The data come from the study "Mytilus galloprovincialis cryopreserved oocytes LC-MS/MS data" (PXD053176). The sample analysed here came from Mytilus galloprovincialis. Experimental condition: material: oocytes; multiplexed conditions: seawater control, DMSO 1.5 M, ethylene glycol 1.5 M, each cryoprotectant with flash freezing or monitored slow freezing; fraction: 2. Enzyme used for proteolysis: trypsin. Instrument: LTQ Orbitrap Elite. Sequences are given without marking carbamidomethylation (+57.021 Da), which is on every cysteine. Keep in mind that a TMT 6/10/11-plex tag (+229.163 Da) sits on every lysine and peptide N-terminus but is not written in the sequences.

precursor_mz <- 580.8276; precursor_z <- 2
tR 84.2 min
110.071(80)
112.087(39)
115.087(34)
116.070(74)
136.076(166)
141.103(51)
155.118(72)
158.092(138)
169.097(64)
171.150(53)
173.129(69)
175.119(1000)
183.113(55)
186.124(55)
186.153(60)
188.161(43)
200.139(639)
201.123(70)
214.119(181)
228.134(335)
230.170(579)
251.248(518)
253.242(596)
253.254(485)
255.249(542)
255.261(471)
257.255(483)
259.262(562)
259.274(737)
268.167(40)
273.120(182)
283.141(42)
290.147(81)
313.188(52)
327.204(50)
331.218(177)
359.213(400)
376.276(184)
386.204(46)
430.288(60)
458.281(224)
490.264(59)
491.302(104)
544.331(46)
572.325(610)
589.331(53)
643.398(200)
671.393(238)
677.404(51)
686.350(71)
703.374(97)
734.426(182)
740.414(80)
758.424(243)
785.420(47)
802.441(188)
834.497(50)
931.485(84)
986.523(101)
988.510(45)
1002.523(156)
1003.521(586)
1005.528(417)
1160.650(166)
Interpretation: EVNVSIDR
Confidence: near certain, 99%
Modifications: only the fixed ones; Chemical formula: C46[13C]4H86N13[15N]O17; Mass error: +0.6 ppm; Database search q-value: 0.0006; Protein match: Vitellogenin (MGAL_10B083961, A0A8B6F3S5); Location: 1871-1878; Precursor neutral mass: 1159.641 Da; Order not shown by the fragments: none
Ion assignments: 112.087 [immonium R-NH3]; 158.092 [y1-NH3]; 175.119 [y1]; 230.170 [whole tag]; 273.120 [y2-NH3]; 290.147 [y2]; 313.188 [int(VNV)]; 331.218 [a1]; 359.213 [b1]; 386.204 [y3-NH3]; 430.288 [a2]; 458.281 [b2]; 490.264 [y4]; 544.331 [a3]; 572.325 [b3]; 589.331 [y5]; 643.398 [a4]; 671.393 [b4]; 686.350 [y6-NH3]; 703.374 [y6]; 740.414 [b5-H2O]; 758.424 [b5]; 785.420 [y7-NH3]; 802.441 [y7]; 1160.650 [prec]